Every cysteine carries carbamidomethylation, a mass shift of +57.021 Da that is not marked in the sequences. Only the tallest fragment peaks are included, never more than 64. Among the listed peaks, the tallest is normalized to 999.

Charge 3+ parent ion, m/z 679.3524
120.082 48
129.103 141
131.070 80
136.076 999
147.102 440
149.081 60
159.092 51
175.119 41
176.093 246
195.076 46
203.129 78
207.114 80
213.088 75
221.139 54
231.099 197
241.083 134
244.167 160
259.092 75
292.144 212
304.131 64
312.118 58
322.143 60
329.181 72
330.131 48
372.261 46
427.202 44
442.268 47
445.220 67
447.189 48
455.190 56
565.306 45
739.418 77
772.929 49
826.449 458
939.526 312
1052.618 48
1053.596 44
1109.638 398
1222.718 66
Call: EEAYYSALGIISGFYKPK
Conf.: 99%
PTMs: none | Formula: C97H142N20O28 | Calculated mass: 2035.0302 Da | Share of listed intensity explained: 65% | Bonds covered: 10 of 17 | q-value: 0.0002 | Observed mass: 2035.035 Da | Stretches of unproven order: Y4-A7, G13-Y15, P17-K18
Fragment matches: immonium F = 120.082, y1-H2O = 129.103, immonium Y = 136.076, a2 = 231.099, b2-H2O = 241.083, y2 = 244.167, b2 = 259.092, int. YSA-H2O = 304.131, b3-H2O = 312.118, int. YSA = 322.143, int. SALG = 329.181, b3 = 330.131, y3 = 372.261, y6 = 739.418, y7 = 826.449, y8 = 939.526, y9 = 1052.618, y10 = 1109.638, y11 = 1222.718

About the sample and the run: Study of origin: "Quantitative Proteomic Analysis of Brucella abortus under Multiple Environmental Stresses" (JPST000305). Derived from Brucella abortus. The digestion used trypsin. The peptides were measured on Q Exactive.